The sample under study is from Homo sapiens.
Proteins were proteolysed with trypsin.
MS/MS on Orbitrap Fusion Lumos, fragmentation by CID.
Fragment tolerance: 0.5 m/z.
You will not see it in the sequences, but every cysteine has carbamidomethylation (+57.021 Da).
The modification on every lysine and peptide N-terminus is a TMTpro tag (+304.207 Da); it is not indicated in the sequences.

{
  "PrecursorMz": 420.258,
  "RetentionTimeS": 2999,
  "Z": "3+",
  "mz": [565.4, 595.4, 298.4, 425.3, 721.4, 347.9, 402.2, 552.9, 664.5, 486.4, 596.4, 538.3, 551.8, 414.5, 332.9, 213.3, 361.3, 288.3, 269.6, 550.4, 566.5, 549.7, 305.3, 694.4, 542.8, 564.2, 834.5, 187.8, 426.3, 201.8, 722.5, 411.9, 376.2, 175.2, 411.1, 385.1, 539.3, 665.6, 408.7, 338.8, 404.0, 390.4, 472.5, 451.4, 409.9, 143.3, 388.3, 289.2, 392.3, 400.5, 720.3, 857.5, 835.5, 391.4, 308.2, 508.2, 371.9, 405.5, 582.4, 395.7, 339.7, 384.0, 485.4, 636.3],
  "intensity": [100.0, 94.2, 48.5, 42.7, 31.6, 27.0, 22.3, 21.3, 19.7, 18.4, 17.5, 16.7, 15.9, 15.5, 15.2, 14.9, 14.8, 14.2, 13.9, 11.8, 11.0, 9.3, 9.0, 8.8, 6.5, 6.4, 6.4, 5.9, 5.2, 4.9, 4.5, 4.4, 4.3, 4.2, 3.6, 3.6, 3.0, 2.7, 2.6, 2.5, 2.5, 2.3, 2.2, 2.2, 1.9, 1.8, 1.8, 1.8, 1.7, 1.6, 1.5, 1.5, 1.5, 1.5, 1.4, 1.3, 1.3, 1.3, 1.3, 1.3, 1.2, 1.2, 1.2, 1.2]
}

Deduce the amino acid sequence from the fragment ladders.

The 3+ precursor ion, m/z 420.258, has neutral mass 1257.752 Da.

y ions read from the C-terminal end; the starting point is water plus a proton (19.018):
y1 175.2: +156.2 = R
y2 288.3: +113.1 = L/I
y3 425.3: +137.0 = H
y4 538.3: +113.0 = L/I
y5 595.4: +57.1 = G
y6 694.4: +99.0 = V
Difference between MH+ and the last y ion: 564.4 = a mass that would fit E + M, or F + L/I, or L/I + M(+15.99), or P + Y, after taking off the terminal +304.21

From the N-terminus, the b series, with one proton (1.007) as its origin:
b1 402.2: +401.2 = P with the terminal +304.21
b2 565.4: +163.2 = Y
b3 664.5: +99.1 = V
b4 721.4: +56.9 = G
b5 834.5: +113.1 = L/I
The gap from the last b ion to the whole peptide (MH+, less water) is 406.2, which corresponds to a gap (residues unknown)

The spectrum is assigned to PYVGIHLR, calculated mass 1257.752 Da. Note that the steps do not separate L from I.

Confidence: 99%
Interpreted peaks: b_2 565.4, y_5 595.4, y_5^2+ 298.4, y_3 425.3, b_4 721.4, y_6^2+ 347.9, b_1 402.2, b_3 664.5, b_6^2+ 486.4, y_5 M+1 596.4, y_4 538.3, precursor-H2O^3+ 414.5, b_3^2+ 332.9, y_3^2+ 213.3, b_4^2+ 361.3, y_2 288.3, y_4^2+ 269.6, b_2 M+1 566.5, y_6 694.4, b_7^2+ 542.8, b_5 834.5, y_3 M+1 426.3, b_4 M+1 722.5, y_1 175.2, y_4 M+1 539.3, b_3 M+1 665.6, b_5 M+1 835.5